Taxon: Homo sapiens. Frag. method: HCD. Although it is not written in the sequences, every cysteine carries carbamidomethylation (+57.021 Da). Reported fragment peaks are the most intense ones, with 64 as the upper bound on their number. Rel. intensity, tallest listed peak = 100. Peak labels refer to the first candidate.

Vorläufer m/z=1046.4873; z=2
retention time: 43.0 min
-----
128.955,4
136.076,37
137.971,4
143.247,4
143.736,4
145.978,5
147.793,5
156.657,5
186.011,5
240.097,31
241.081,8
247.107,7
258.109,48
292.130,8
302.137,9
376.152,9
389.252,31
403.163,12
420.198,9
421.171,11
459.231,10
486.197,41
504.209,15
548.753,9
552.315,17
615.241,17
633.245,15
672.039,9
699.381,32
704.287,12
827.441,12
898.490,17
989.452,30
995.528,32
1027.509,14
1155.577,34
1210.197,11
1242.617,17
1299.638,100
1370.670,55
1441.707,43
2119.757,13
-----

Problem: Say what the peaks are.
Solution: {"y3 +TLR": 389.252, "y4 +Y": 552.315, "y5 +F": 699.381, "y6 +Q": 827.441, "y7 +A": 898.490, "y8 +E": 1027.509, "y9 +Q": 1155.577, "y10 +S": 1242.617, "y11 +G": 1299.638, "y12 +A": 1370.670, "y13 +A": 1441.707, "b2 +EQ": 258.109, "b3 +Y": 421.171, "b2-H2O": 240.097, "b2-NH3": 241.081, "b3-H2O": 403.163, "b4-H2O": 504.209, "b5-H2O": 633.245, "b6-H2O": 704.287, "internal QY": 292.130, "internal TEA": 302.137, "imm(Y)": 136.076}

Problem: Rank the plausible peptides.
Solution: EQYTEAAGSQEAQFYTLR (0.99)

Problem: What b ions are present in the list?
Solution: b2 and b3.

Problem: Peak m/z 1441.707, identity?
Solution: It is y13 at m/z 1441.707: the last 13 residues (AAGSQEAQFYTLR), charge 1+.

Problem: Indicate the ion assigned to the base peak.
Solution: The m/z 1299.638 peak is y11, meaning the last 11 residues (GSQEAQFYTLR), charge 1+.

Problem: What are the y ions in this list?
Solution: y3, y4, y5, y6, y7, y8, y9, y10, y11, y12 and y13.